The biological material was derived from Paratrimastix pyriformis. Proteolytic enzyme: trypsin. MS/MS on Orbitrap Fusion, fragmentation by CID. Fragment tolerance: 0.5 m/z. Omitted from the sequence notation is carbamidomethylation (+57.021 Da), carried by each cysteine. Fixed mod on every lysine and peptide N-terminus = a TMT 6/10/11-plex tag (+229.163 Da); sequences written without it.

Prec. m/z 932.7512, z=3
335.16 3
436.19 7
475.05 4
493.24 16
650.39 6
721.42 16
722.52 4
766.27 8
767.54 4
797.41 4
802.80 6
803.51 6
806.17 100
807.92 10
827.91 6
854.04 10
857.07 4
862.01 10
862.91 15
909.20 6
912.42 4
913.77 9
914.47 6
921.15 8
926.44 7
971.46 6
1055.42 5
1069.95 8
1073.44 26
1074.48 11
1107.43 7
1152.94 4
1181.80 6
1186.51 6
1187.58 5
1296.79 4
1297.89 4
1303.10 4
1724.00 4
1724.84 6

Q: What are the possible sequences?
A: AYWAPDSFEENAIFCCLGTCR
Chance of being right: 99%

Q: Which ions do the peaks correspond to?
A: {"y2 +CR": 335.16, "y3 +T": 436.19, "y4 +G": 493.24, "y6 +CL": 766.27, "y7 +C": 926.44, "y8 +F": 1073.44, "y9 +I": 1186.51, "b3 +AYW": 650.39, "b4 +A": 721.42, "b9": 1296.79, "b12^2 +ENA": 806.17, "b13 +I": 1724.00, "b13^2": 862.91, "y8-18": 1055.42, "b4 M+1": 722.52, "y8 M+1": 1074.48, "y9 M+1": 1187.58, "b9 M+1": 1297.89}

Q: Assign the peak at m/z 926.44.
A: m/z 926.44 is due to y7, that is, the last 7 residues (CCLGTCR), charge 1+.

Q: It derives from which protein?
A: HECT E3 ubiquitin ligase (PAPYR_1323, A0ABQ8UTH5), residues 2387 to 2407.

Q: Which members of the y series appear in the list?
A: y2, y3, y4, y6, y7, y8 and y9.